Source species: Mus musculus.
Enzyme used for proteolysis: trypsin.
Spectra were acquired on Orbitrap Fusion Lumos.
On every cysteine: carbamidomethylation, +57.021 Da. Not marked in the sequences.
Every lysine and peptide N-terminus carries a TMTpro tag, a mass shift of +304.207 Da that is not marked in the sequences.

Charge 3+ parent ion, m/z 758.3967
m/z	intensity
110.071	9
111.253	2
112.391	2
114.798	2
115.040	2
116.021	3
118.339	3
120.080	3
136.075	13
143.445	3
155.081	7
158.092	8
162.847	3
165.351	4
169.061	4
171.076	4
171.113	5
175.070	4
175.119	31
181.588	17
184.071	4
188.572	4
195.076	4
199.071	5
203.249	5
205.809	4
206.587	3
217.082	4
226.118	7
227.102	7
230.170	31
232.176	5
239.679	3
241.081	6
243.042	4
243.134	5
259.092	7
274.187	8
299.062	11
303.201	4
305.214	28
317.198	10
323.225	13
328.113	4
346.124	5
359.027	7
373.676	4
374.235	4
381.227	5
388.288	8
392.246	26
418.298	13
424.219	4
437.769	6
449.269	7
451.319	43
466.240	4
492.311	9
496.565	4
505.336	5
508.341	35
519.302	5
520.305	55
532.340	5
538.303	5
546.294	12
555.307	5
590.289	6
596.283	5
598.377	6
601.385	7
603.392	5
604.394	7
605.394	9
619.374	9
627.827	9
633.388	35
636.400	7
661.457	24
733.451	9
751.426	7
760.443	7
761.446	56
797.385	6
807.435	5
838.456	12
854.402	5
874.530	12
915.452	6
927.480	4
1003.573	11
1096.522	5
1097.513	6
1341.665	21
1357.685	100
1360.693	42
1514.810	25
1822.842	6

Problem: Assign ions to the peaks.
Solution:
451.319: y1 +K
508.341: y2 +G
636.400: y3 +Q
751.426: y4 +D
838.456: y5 +S
392.246: b1 +S
449.269: b2 +G
520.305: b3 +A
633.388: b4 +L
761.446: b5 +Q
874.530: b6 +I
1003.573: b7 +E
619.374: y3-NH3
492.311: a3
605.394: a4
733.451: a5
328.113: SEE-H2O internal
346.124: SEE internal
305.214: intact tag

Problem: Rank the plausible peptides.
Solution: SGALQIESSEESDQGK
Confidence: confident, 99%

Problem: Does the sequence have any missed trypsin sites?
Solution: No missed cleavages.